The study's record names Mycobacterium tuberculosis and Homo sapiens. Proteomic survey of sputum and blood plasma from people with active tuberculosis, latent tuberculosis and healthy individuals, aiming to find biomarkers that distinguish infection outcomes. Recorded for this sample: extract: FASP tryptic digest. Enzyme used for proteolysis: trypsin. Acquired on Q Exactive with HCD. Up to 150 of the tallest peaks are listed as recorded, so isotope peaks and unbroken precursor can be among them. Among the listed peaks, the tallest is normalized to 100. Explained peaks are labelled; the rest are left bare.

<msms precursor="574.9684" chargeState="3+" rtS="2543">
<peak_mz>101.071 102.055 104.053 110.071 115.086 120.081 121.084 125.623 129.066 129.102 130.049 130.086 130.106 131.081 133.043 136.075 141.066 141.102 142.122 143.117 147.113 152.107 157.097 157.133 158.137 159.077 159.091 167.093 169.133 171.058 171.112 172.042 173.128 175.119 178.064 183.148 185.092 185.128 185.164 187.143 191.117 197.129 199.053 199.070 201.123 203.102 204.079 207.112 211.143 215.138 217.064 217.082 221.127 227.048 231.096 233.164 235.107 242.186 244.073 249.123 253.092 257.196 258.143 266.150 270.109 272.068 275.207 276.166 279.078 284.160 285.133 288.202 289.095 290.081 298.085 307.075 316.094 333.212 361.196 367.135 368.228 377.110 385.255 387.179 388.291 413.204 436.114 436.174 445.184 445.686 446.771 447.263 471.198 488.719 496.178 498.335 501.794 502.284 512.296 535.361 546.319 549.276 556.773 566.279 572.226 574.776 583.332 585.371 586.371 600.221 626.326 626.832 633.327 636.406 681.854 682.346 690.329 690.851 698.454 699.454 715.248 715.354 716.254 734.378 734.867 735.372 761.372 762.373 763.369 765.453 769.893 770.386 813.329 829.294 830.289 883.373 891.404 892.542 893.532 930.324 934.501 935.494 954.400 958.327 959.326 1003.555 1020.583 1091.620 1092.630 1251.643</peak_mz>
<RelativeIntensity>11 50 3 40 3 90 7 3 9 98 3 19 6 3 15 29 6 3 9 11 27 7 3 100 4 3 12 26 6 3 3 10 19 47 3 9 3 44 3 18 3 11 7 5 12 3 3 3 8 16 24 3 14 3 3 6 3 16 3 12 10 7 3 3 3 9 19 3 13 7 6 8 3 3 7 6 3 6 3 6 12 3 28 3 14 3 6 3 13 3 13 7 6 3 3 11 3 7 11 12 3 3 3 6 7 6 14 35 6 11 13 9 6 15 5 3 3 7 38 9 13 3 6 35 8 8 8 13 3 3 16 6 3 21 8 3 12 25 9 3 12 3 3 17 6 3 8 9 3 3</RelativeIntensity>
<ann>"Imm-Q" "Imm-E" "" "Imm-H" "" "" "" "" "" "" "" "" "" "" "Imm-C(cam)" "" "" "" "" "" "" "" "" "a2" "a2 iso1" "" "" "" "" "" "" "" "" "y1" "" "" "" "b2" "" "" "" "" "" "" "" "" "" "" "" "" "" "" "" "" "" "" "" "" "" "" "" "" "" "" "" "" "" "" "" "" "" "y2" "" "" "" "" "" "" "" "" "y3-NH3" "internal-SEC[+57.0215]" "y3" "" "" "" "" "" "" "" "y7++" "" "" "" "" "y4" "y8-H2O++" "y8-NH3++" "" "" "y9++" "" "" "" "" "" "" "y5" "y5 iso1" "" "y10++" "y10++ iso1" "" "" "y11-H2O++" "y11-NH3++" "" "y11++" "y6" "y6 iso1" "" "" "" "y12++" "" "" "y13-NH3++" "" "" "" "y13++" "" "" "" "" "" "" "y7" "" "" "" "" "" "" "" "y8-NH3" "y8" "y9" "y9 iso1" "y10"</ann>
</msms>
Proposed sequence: ALASEC[+57.0215]AQH[+57.0215]LSLPLR - 90%
PTMs: carbamidomethylation on C6 and carbamidomethylation on H9 | Theoretical neutral mass: 1721.8883 Da | Precursor error: -2.9 ppm | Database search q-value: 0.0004 | From protein: Peptidoglycan recognition protein 1 (PGLYRP1, O75594) | Species: Homo sapiens | Measured neutral mass: 1721.883 Da | Residues whose order the peaks leave open: A1-L2